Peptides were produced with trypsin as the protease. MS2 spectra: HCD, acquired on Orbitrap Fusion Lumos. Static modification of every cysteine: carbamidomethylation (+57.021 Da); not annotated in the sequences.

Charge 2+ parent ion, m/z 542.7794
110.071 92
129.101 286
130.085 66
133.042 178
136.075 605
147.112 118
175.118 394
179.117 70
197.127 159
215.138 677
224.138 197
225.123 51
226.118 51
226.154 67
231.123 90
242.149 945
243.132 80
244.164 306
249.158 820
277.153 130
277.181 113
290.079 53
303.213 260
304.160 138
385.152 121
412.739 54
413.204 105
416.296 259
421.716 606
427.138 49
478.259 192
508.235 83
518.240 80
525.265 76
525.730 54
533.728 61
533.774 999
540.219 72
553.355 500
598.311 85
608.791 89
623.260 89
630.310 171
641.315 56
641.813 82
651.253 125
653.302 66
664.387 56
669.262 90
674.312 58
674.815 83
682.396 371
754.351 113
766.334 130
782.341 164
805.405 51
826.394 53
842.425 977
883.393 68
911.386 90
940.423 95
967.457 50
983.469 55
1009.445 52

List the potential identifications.
EICEHLKR - 0.99

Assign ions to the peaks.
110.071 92 immonium H
129.101 286 unknown
130.085 66 unknown
133.042 178 immonium C(cam)
136.075 605 unknown
147.112 118 unknown
175.118 394 y1
179.117 70 unknown
197.127 159 unknown
215.138 677 a2
224.138 197 unknown
225.123 51 b2-H2O
226.118 51 unknown
226.154 67 unknown
231.123 90 unknown
242.149 945 unknown
243.132 80 b2
244.164 306 unknown
249.158 820 unknown
277.153 130 unknown
277.181 113 y4^2
290.079 53 internal-CE
303.213 260 y2
304.160 138 unknown
385.152 121 b3-H2O
412.739 54 unknown
413.204 105 y6-NH3^2
416.296 259 y3
421.716 606 y6^2
427.138 49 internal-CEH
478.259 192 y7^2
508.235 83 unknown
518.240 80 unknown
525.265 76 unknown
525.730 54 unknown
533.728 61 unknown
533.774 999 precursor-H2O^2
540.219 72 internal-ICEH
553.355 500 y4
598.311 85 unknown
608.791 89 unknown
623.260 89 unknown
630.310 171 unknown
641.315 56 unknown
641.813 82 unknown
651.253 125 b5-H2O
653.302 66 unknown
664.387 56 y5-H2O
669.262 90 b5
674.312 58 unknown
674.815 83 unknown
682.396 371 y5
754.351 113 a6
766.334 130 unknown
782.341 164 b6
805.405 51 unknown
826.394 53 unknown
842.425 977 y6
883.393 68 unknown
911.386 90 unknown
940.423 95 unknown
967.457 50 unknown
983.469 55 unknown
1009.445 52 unknown

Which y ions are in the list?
y1, y2, y3, y4, y5, y6 and y7.

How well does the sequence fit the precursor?
The calculated m/z comes out at 542.7820, for an error of -4.9 ppm.

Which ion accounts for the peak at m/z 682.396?
At m/z 682.396 the ion is y5, which denotes the last 5 residues (EHLKR), charge 1+.

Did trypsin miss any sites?
1, namely after K7.